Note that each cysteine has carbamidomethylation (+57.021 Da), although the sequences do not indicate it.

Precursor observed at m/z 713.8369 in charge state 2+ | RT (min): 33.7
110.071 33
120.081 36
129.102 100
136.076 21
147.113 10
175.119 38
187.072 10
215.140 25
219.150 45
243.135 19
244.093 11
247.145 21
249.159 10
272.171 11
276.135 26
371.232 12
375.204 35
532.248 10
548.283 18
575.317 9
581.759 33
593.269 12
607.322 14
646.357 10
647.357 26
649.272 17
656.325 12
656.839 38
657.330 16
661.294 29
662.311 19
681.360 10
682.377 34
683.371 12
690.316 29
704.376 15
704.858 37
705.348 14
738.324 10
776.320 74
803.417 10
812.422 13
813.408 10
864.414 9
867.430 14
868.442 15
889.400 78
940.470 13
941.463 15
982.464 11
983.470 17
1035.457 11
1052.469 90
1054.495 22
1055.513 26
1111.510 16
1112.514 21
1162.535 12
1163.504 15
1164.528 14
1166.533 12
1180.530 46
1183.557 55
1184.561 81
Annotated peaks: immonium F (120.081); immonium Y (136.076); y1 (175.119); a2 (219.150); b2 (247.145); b3 (375.204); y4 (532.248); y9-H2O++ (581.759); y5 (661.294); y6 (776.320); y7 (889.400); y8 (1052.469); y9-NH3 (1163.504); y9 (1180.530)
Match: VFQYIDENQDR (99%)
Modifications: none; Elemental formula: C62H91N17O22; Calculated mass: 1425.6525 Da; Share of listed intensity explained: 36%; Protein match: Cytosolic non-specific dipeptidase (Cndp2, Q9D1A2); Protein's organism: Mus musculus; Neutral mass: 1425.659 Da; Cleavage: one end was not made by the enzyme; Order taken from the database: V1-F2, N8-D10

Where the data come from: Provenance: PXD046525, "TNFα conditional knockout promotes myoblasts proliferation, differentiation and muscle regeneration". Organism of origin: Mus musculus. Peptides were generated by digestion with trypsin. Run on Orbitrap Exploris 480, fragmented with HCD.